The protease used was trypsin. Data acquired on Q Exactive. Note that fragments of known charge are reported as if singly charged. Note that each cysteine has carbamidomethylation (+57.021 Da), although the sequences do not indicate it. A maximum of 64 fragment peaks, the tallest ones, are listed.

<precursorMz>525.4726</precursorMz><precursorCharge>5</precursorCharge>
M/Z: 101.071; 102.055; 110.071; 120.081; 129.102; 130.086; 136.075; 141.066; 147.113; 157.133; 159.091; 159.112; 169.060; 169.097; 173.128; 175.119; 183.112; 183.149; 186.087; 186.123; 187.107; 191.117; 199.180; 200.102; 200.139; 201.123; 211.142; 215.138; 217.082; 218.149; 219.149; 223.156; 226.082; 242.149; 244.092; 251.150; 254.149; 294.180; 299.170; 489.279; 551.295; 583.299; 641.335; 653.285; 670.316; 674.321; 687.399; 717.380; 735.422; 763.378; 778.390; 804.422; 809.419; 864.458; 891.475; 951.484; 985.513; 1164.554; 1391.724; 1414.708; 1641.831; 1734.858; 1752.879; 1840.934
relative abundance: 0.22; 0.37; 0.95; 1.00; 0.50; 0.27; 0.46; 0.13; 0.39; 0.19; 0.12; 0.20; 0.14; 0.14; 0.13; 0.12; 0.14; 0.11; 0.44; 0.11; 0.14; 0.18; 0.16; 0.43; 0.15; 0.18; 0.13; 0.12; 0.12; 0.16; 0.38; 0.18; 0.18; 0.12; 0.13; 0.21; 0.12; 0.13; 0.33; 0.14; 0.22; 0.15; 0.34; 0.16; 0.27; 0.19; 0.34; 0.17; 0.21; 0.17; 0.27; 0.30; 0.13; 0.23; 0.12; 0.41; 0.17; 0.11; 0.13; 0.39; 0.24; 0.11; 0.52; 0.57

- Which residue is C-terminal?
  K, lysine.

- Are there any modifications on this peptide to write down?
  No, nothing to report.

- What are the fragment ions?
  101.07  Imm-Q
102.06  Imm-E
110.07  Imm-H
129.10  y1-H2O
130.09  y1-NH3
147.11  y1
169.06  b2-NH3
186.09  b2
200.14  y2-H2O
201.12  y2-NH3
218.15  y2
299.17  b3
641.34  y6
653.29  b6-NH3
670.32  b6
763.38  y14-NH3^2
778.39  y7
891.48  y8
1414.71  y13
1641.83  y15
1752.88  y16-NH3
1840.93  y17

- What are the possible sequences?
  ANLQNELAQVQHISGELHTNAHAK
Confidence: 0.99
Alternative assignments: none

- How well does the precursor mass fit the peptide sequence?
  Theoretical m/z 525.4725; mass error +0.1 ppm.

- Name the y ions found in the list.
  y1, y2, y6, y7, y8, y13, y15 and y17.

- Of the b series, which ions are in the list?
  b2, b3 and b6.